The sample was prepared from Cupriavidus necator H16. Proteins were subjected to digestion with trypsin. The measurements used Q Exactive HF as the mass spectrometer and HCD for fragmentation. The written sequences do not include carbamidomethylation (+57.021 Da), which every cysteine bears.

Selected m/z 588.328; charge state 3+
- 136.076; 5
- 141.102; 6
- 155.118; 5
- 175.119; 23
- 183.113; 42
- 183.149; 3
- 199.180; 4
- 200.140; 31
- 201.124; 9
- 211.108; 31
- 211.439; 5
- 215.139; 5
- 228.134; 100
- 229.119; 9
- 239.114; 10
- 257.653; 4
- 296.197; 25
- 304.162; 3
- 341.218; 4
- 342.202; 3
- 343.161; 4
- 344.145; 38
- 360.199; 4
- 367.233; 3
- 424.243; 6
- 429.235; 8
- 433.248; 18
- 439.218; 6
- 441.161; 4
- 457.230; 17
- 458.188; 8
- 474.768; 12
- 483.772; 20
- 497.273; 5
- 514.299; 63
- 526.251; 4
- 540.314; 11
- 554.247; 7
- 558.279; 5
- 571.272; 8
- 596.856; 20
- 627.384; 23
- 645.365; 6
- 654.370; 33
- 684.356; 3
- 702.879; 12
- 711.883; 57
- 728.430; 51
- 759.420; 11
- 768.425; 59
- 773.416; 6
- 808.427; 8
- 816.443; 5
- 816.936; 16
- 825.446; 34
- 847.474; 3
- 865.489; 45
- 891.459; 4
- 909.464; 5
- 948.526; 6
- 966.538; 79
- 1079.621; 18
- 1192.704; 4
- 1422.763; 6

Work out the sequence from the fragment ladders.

With a charge of 3+, the precursor at m/z 588.328 amounts to 1761.962 Da as a neutral molecule.

y series, read from the C-terminus, starting from water plus a proton (19.018):
y1 175.119: +156.101 = R
y2 304.162: +129.043 = E
y4 514.299: +210.137 = a gap that fits L/I + P (order open)
y5 627.384: +113.085 = L/I
y6 728.430: +101.046 = T
y7 865.489: +137.059 = H
y8 966.538: +101.049 = T
y9 1079.621: +113.083 = L/I
y10 1192.704: +113.083 = L/I
y12 1422.763: +230.059 = possibly D + D
Spacing between the final y ion and MH+: 340.21 = a gap, left open

b series, reading in from the N-terminus, initial value a proton (1.007):
b2 228.134: +227.127 = a gap that fits A + R, or L/I + N, or Q + V (order open)
b3 341.218: +113.084 = L/I
b5 571.272: +230.054 = possibly D + D
b6 684.356: +113.084 = L/I

These steps get as far as {227.127}L{230.054}LLTHTL{210.137}ER, leaving the gaps open. Read L as L or I.

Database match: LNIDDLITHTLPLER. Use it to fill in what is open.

Gap 227.127 -> LN (227.127)
Gap 230.054 -> DD (230.054)
Gap 210.137 -> PL (210.137)
The whole peptide comes to 1761.962 Da, against 1761.962 measured.

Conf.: near certain
Explained peaks: {"y1": 175.119, "a2": 200.140, "internal ID-CO": 201.124, "b2-NH3": 211.108, "internal IT": 215.139, "b2": 228.134, "internal ID": 229.119, "internal TH": 239.114, "y4++": 257.653, "y2": 304.162, "b3": 341.218, "internal DLI": 342.202, "internal NID": 343.161, "internal IDD": 344.145, "y7-H2O++": 424.243, "y7++": 433.248, "b4-NH3": 439.218, "internal IDDL": 457.230, "internal NIDD": 458.188, "y8-H2O++": 474.768, "y8++": 483.772, "y4-NH3": 497.273, "y4": 514.299, "y9++": 540.314, "b5-NH3": 554.247, "b5": 571.272, "y10++": 596.856, "y5": 627.384, "y11-H2O++": 645.365, "y11++": 654.370, "b6": 684.356, "y12-H2O++": 702.879, "y12++": 711.883, "y6": 728.430, "y13-H2O++": 759.420, "y13++": 768.425, "y14-H2O++": 816.443, "y14-NH3++": 816.936, "y14++": 825.446, "y7-H2O": 847.474, "y7": 865.489, "y8-H2O": 948.526, "y8": 966.538, "y9": 1079.621, "y10": 1192.704, "y12": 1422.763}